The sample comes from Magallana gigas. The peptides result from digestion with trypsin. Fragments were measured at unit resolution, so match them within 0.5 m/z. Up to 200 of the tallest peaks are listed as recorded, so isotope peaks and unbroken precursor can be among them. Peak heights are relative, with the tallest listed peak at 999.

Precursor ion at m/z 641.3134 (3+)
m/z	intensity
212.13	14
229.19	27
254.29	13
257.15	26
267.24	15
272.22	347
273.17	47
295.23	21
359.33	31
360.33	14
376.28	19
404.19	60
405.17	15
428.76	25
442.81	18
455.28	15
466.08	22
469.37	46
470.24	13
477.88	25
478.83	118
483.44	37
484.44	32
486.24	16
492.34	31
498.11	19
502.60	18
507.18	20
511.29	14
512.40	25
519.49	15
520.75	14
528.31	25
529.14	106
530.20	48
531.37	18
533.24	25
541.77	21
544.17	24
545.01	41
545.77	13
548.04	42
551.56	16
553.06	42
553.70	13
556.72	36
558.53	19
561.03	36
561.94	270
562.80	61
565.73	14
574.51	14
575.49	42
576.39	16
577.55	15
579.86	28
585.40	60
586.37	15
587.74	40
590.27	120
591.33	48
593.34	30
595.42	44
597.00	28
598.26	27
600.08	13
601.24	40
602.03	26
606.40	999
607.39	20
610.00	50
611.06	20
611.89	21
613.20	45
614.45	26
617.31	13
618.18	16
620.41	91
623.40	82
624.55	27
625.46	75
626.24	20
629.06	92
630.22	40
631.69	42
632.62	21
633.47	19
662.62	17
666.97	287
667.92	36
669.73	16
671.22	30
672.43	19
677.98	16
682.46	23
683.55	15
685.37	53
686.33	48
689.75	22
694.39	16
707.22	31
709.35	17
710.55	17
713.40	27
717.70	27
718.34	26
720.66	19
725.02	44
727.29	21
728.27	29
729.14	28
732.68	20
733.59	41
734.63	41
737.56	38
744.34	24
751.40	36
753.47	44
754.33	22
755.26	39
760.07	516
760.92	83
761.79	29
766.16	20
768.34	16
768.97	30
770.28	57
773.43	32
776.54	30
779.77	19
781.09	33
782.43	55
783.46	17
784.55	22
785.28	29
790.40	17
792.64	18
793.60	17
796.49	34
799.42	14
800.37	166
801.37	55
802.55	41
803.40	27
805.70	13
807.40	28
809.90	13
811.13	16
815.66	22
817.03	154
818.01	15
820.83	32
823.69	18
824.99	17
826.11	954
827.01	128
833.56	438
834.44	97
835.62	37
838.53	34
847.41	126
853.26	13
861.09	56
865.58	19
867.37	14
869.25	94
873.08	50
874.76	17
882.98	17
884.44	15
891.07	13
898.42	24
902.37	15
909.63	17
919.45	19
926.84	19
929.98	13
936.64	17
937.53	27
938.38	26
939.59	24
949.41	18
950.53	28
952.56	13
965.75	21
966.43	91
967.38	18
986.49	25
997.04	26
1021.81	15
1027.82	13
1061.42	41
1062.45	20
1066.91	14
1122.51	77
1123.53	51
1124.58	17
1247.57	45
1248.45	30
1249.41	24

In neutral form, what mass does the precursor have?
Subtract 1.00728 from the m/z and multiply the result by 3: 1920.918 Da.

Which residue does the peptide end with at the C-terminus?
Arginine [R].

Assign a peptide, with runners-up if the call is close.
GGAAFWYNVRPSGATDPR (99%)

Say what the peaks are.
257.15 b4, 272.22 y2, 404.19 b5, 405.17 b5 13C, 478.83 y9^2, 561.94 b10^2, 590.27 b6, 591.33 b6 13C, 666.97 y12^2, 760.07 y13^2, 800.37 y8, 801.37 y8 13C, 817.03 b16-H2O^2, 826.11 b16^2, 833.56 y14^2, 869.25 y15^2, 966.43 b9, 967.38 b9 13C, 1122.51 b10, 1123.53 b10 13C

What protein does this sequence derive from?
procollagen-proline 4-dioxygenase (CGI_10024543, K1QGQ1), residues 530 to 547 (other genes whose proteins hold it: 1).

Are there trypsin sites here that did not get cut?
No missed cleavages.